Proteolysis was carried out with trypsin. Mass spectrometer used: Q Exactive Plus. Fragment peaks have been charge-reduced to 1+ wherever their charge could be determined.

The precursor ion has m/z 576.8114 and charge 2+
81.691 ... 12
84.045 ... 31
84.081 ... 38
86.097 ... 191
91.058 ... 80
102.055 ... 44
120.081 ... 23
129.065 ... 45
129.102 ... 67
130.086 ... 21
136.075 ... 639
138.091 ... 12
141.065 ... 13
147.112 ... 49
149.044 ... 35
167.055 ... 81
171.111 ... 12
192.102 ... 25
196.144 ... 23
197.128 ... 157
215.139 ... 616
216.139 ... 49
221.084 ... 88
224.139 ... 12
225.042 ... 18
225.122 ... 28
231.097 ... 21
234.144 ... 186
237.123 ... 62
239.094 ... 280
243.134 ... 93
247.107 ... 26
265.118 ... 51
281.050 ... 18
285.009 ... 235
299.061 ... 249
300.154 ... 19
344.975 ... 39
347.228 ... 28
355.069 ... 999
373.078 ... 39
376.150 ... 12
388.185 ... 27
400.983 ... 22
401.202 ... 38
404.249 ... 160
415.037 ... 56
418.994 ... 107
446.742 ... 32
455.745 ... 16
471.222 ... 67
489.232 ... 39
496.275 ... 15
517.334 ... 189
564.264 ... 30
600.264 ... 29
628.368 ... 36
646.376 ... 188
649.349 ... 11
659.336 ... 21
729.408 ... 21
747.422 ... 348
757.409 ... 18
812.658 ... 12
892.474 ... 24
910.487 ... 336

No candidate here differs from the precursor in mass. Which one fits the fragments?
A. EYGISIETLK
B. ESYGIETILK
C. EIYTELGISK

C: EIYTELGISK. Ion matches (b and y): 1 for A, 1 for B and 10 for C.

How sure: 0.99
Peak identities: 136.075 immonium Y; 215.139 a2; 747.422 y7; 910.487 y8; 86.097 immonium L/I; 517.334 y5; 646.376 y6; 234.144 y2; 404.249 y4; 243.134 b2; 129.102 y1-H2O; 237.123 int YT-CO; 265.118 int YT; 147.112 y1; 102.055 a1; 489.232 b4-H2O; 84.081 immonium K-NH3; 401.202 int TELG; 628.368 y6-H2O; 446.742 y8-H2O^2; 84.045 immonium E-H2O; 347.228 y3; 225.122 b2-H2O; 388.185 b3-H2O; 247.107 int YT-H2O; 892.474 y8-H2O; 729.408 y7-H2O; 130.086 y1-NH3; 231.097 int TE; 300.154 int ELG; 455.745 y8^2; 171.111 int LG